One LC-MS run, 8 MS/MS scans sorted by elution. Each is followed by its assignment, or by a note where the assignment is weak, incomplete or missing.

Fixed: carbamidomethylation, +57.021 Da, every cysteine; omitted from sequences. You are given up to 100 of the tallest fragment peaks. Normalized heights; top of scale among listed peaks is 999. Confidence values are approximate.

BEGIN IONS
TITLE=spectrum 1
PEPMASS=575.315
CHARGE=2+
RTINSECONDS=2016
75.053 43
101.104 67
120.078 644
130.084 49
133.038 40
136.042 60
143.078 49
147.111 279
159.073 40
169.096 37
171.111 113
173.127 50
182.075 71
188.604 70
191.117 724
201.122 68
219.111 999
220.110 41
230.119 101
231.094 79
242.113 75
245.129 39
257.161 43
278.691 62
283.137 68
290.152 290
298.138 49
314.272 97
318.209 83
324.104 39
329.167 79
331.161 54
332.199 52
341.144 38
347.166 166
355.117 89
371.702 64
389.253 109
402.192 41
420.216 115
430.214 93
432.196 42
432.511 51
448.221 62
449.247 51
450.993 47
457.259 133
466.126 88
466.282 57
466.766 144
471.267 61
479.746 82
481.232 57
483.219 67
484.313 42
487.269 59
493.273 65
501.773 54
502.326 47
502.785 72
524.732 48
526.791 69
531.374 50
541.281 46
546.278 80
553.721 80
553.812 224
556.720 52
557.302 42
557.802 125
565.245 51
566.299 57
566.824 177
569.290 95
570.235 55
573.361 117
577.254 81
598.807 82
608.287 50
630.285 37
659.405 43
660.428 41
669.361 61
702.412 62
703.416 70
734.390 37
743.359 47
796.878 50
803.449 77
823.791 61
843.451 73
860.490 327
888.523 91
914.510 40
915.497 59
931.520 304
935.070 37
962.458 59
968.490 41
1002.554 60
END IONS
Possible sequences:
1. FAAGTEAIAK[Carbamyl]K: 90%
Explained intensity: 54% | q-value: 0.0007
Labelled peaks: 120.078 is imm(F), 130.084 is y1-NH3, 143.078 is int(AA), 147.111 is y1, 159.073 is int(GT), 191.117 is a2, 219.111 is b2, 231.094 is int(TE), 290.152 is b3, 318.209 is y2, 329.167 is b4-H2O, 347.166 is b4, 389.253 is y3, 430.214 is b5-H2O, 448.221 is b5, 457.259 is y9-H2O 2+, 493.273 is y10-NH3 2+, 501.773 is y10 2+, 502.326 is y4, 566.299 is precursor-H2O 2+, 573.361 is y5, 577.254 is b6, 630.285 is b7-H2O, 702.412 is y6, 743.359 is b8-H2O, 803.449 is y7, 843.451 is y8-NH3, 860.490 is y8, 914.510 is y9-NH3, 931.520 is y9, 1002.554 is y10

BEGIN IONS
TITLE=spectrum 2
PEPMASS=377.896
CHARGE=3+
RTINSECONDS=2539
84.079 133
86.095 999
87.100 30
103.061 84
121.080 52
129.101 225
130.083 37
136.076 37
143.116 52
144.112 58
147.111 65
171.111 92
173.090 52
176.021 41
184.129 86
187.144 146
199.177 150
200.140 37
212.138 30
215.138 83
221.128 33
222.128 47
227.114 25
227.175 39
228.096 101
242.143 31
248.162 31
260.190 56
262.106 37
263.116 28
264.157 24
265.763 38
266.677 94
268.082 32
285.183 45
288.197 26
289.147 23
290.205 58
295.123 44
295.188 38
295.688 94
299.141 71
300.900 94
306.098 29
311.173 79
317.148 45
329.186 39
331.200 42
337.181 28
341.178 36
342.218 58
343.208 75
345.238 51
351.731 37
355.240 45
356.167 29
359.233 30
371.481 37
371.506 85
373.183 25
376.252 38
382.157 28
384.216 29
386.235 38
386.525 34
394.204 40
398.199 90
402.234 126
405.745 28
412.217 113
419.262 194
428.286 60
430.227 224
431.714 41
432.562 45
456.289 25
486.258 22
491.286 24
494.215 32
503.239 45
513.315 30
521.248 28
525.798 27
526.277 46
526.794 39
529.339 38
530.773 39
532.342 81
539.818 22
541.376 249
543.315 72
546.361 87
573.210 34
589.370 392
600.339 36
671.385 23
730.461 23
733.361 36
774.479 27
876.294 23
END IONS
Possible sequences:
1. LGSTAIGLK[Carbamyl]TK: 85%
Explained intensity: 42% | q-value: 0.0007
Labelled peaks: 86.095 is imm(L/I), 129.101 is y1-H2O, 143.116 is a2, 147.111 is y1, 171.111 is b2, 248.162 is y2, 266.677 is y4 2+, 295.188 is y5 2+, 317.148 is int(GSTA), 341.178 is b4-H2O, 351.731 is y6 2+, 402.234 is y3-NH3, 412.217 is b5-H2O, 419.262 is y3, 430.227 is b5, 532.342 is y4, 543.315 is b6, 589.370 is y5, 600.339 is b7

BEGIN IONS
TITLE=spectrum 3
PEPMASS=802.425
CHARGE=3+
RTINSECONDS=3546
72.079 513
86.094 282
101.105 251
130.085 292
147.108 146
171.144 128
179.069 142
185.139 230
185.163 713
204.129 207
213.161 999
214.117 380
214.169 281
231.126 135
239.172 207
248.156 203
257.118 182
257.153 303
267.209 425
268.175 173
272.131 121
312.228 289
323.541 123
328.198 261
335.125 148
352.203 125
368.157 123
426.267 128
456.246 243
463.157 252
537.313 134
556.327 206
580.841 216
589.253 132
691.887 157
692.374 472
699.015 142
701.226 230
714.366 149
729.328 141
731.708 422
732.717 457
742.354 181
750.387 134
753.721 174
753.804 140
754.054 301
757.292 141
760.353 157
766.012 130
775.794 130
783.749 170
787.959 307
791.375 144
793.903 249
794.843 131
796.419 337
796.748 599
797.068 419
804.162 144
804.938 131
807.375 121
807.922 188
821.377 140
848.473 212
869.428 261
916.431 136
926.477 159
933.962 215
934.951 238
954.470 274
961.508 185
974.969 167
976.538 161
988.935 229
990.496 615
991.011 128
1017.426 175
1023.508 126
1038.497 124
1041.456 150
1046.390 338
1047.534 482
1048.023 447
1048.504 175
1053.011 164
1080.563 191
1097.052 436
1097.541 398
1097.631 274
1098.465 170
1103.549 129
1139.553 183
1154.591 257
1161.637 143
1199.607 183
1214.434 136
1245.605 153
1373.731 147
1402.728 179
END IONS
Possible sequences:
1. VLVNIEQQSPDIAQGVHGHLTK + a sodium ion in place of a proton (+21.982 Da) (site open): 90%
Labelled peaks: 72.079 is imm(V), 86.094 is imm(L/I), 130.085 is y1-NH3, 185.163 is a2, 213.161 is b2, 248.156 is y2, 312.228 is b3, 426.267 is b4, 456.246 is int(VNIE), 537.313 is y5-H2O, 580.841 is y11 2+, 692.374 is y6, 731.708 is y20 3+, 796.419 is precursor-H2O 3+, 796.748 is precursor-NH3 3+, 848.473 is y8, 869.428 is y16 2+, 933.962 is y17 2+, 954.470 is b18 2+, 976.538 is y9, 990.496 is y18 2+, 1038.497 is y19-H2O 2+, 1047.534 is y19 2+, 1097.052 is y20 2+, 1245.605 is b11

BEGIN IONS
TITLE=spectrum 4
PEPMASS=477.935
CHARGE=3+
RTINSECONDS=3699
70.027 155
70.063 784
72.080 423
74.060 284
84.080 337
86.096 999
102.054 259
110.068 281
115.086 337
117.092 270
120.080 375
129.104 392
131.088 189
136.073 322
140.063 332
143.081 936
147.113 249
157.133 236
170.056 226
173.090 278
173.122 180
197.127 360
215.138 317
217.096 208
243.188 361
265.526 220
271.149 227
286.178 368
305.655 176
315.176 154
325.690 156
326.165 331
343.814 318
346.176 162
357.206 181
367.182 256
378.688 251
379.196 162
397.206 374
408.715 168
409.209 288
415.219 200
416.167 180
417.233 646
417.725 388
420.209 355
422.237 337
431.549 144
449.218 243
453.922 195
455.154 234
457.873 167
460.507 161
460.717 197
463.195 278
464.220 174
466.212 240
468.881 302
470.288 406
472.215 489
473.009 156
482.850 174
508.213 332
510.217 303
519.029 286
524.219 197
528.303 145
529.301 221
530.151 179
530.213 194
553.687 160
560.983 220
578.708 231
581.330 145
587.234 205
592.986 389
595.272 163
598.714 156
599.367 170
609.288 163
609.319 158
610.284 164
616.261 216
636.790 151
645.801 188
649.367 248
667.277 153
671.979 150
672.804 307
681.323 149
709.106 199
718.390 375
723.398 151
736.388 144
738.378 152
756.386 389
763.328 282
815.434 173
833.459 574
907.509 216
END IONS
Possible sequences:
1. EITALAPSSMK[Carbamyl]IK: 65%
2. EITALAPSSMKIK[Carbamyl]: 20%
The doubt is over which residue is modified.
Labelled peaks for the leading candidate: 70.063 is imm(P), 74.060 is y1 2+, 84.080 is imm(K-NH3), 86.096 is imm(L/I), 102.054 is a1, 129.104 is y1-H2O, 147.113 is y1, 215.138 is a2, 286.178 is int(ITA), 326.165 is b3-H2O, 397.206 is b4-H2O, 408.715 is y7-NH3 2+, 415.219 is b4, 417.233 is y7 2+, 528.303 is b5, 581.330 is b6-H2O, 649.367 is y5, 718.390 is y6-H2O, 736.388 is y6, 815.434 is y7-H2O, 833.459 is y7

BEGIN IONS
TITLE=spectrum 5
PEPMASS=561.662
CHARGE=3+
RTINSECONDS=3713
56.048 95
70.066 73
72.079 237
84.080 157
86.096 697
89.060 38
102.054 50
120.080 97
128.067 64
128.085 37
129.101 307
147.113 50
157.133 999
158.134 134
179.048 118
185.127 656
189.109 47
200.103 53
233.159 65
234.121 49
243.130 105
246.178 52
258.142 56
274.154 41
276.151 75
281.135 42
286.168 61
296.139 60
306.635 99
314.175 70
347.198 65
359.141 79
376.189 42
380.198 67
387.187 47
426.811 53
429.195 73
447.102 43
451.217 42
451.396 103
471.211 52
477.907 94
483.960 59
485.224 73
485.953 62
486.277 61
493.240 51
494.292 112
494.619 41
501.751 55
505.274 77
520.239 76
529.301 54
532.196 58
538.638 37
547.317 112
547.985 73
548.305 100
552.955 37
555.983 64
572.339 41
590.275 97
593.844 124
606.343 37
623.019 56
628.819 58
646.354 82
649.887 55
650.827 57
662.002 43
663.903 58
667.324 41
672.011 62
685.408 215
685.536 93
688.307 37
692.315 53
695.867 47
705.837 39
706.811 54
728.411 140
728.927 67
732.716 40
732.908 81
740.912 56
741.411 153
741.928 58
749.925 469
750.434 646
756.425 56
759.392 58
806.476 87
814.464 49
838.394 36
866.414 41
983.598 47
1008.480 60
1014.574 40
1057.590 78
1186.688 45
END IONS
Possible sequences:
1. ALEALKPELK[Carbamyl]ASIEK: 85%
Explained intensity: 46% | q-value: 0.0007
Labelled peaks: 70.066 is imm(P), 84.080 is imm(K-NH3), 86.096 is imm(L/I), 102.054 is imm(E), 129.101 is y1-H2O, 147.113 is y1, 157.133 is a2, 158.134 is a2 13C, 185.127 is b2, 258.142 is y2-H2O, 274.154 is y5 2+, 276.151 is y2, 314.175 is b3, 529.301 is y9 2+, 547.317 is y5, 555.983 is precursor-NH3 3+, 649.887 is y11 2+, 685.408 is y12 2+, 740.912 is y13-H2O 2+, 741.411 is y13-NH3 2+, 749.925 is y13 2+, 806.476 is y14 2+, 814.464 is y7-NH3, 1057.590 is y9

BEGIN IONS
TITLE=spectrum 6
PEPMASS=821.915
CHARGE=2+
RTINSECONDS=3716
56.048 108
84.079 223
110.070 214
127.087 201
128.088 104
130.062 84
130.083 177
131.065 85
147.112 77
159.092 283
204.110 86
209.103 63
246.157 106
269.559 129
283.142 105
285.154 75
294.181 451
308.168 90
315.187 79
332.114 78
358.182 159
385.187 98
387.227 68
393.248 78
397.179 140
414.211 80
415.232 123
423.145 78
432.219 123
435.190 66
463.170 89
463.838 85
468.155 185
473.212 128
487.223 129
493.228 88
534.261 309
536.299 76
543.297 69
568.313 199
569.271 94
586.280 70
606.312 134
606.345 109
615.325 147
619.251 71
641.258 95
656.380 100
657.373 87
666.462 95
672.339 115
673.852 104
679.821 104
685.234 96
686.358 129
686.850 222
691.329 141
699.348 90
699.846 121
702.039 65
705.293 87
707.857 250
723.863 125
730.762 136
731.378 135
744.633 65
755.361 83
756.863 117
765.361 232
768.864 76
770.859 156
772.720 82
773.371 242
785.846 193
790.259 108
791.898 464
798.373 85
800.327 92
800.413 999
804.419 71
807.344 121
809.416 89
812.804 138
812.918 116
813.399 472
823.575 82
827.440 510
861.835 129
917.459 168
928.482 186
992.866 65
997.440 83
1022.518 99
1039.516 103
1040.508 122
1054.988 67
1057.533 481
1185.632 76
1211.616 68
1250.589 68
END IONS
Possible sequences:
1. IDWK[Carbamyl]ETPEAHVFK: 90%
Explained intensity: 37% | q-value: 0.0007
Labelled peaks: 84.079 is imm(K-NH3), 110.070 is imm(H), 147.112 is y1, 159.092 is imm(W), 294.181 is y2, 308.168 is int(AHV), 393.248 is y3, 397.179 is b3-H2O, 473.212 is int(DWK[Carbamyl]), 534.261 is int(PEAHV), 569.271 is b4-NH3, 606.312 is y10-NH3 2+, 699.348 is y11-NH3 2+, 699.846 is y11-NH3 2+ 13C, 707.857 is y11 2+, 756.863 is y12-NH3 2+, 765.361 is y12 2+, 798.373 is b6-H2O, 809.416 is y7-H2O, 812.918 is precursor-H2O 2+, 813.399 is precursor-NH3 2+, 827.440 is y7, 928.482 is y8, 1039.516 is y9-H2O, 1040.508 is y9-NH3, 1057.533 is y9, 1211.616 is y10-NH3, 1250.589 is b10

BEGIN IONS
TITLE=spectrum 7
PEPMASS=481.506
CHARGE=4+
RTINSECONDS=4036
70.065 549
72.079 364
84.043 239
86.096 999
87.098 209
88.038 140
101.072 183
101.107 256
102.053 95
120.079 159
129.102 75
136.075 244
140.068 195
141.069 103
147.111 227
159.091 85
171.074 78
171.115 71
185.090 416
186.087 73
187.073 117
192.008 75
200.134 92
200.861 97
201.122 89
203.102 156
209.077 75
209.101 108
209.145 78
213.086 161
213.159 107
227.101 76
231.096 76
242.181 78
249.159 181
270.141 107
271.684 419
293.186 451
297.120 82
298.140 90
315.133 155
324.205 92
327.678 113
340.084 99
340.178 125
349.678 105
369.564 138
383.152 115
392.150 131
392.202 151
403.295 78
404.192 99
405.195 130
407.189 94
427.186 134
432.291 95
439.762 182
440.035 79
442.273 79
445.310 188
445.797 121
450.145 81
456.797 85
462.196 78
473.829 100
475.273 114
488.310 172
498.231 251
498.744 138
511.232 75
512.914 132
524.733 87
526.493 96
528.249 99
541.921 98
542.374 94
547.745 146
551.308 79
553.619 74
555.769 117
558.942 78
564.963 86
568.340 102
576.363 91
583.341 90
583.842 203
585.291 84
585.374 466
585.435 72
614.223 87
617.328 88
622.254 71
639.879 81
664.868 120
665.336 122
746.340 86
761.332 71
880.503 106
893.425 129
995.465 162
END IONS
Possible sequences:
1. ETPEAHVFQADLPGLK[Carbamyl]K: 40%
Labelled peaks: 70.065 is imm(P), 72.079 is imm(V), 84.043 is imm(E-H2O), 86.096 is imm(L/I), 88.038 is imm(D), 101.107 is imm(K), 102.053 is a1, 120.079 is imm(F), 129.102 is y1-H2O, 147.111 is y1, 203.102 is a2, 213.086 is b2-H2O, 231.096 is b2, 293.186 is y5 2+, 462.196 is int(FQAD), 488.310 is y4, 511.232 is b9-H2O 2+, 555.769 is b10 2+, 564.963 is y15 3+, 568.340 is y5-NH3, 585.374 is y5, 746.340 is b7-H2O, 893.425 is b8-H2O

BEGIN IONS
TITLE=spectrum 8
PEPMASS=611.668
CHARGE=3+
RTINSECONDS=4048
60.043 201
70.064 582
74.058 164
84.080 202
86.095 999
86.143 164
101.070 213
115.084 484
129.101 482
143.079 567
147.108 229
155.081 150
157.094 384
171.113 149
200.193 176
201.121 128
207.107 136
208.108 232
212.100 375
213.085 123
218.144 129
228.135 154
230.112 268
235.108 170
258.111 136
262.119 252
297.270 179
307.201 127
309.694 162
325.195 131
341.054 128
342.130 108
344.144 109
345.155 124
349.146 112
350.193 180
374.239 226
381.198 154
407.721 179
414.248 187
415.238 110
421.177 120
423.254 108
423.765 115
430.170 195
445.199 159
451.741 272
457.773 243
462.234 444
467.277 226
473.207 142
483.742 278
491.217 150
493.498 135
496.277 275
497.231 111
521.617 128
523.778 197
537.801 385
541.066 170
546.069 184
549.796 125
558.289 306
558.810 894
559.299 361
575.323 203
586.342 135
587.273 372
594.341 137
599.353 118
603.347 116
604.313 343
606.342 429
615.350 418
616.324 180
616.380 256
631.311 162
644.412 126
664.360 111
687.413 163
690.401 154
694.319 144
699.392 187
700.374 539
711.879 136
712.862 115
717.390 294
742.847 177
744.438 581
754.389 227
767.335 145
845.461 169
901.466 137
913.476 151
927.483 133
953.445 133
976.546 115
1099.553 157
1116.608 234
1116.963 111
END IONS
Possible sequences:
1. AASFNIIPSSTGAAK[Carbamyl]AVGK: 80%
2. AASFNIIPSSTGAAKAVGK[Carbamyl]: 10%
The doubt is over which residue is modified.
Labelled peaks for the leading candidate: 70.064 is imm(P), 84.080 is imm(K-NH3), 86.095 is imm(L/I), 129.101 is y1-H2O, 143.079 is b2, 212.100 is b3-H2O, 228.135 is int(AVG), 230.112 is b3, 374.239 is y4, 414.248 is y9-H2O 2+, 462.234 is int(SFNI), 473.207 is b5-H2O, 491.217 is b5, 549.796 is y12-H2O 2+, 558.810 is y12 2+, 587.273 is b6-NH3, 599.353 is y6-NH3, 604.313 is b6, 606.342 is y13-H2O 2+, 615.350 is y13 2+, 616.380 is y6, 687.413 is y7, 699.392 is b7-H2O, 700.374 is b7-NH3, 717.390 is b7, 744.438 is y8, 901.466 is b9, 1099.553 is y12-NH3, 1116.608 is y12

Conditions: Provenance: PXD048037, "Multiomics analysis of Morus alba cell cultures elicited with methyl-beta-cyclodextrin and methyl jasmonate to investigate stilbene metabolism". The biological material was derived from Morus alba. Sample details: material: suspension culture cells; extract: total protein, phenol extraction, tryptic digest. Protease for the digest: trypsin. MS/MS on 6550 iFunnel Q-TOF LC/MS, fragmentation by CID.